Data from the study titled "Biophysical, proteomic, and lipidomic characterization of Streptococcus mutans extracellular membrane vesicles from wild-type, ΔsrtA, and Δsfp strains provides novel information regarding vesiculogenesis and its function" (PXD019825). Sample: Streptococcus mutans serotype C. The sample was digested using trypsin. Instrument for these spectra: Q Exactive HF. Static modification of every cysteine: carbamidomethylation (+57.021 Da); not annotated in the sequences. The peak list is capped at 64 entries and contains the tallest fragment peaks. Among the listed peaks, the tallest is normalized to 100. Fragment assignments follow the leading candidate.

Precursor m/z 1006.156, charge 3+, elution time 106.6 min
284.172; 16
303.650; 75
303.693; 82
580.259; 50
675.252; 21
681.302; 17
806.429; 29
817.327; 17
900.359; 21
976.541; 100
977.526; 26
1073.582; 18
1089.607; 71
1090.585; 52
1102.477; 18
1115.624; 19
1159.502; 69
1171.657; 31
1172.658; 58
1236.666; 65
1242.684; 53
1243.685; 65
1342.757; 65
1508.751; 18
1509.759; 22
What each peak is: 284.172: y2, 806.429: y7, 976.541: y9, 1089.607: y10, 1236.666: y11, 675.252: b5, 817.327: b7, 1102.477: b10, 1159.502: b11, 580.259: b11^2+, 681.302: b13^2+, 900.359: b8-H2O
First choice: ENMHYAATLAGMAFSNAFLGINHSLAHK
Estimated probability: 0.90
Calculated mass: 3015.4484 Da
Backbone bonds with an ion: 10 of 27
Protein match: Aldehyde-alcohol dehydrogenase (adhE, A0AAX1K2M4)
Neutral mass: 3015.446 Da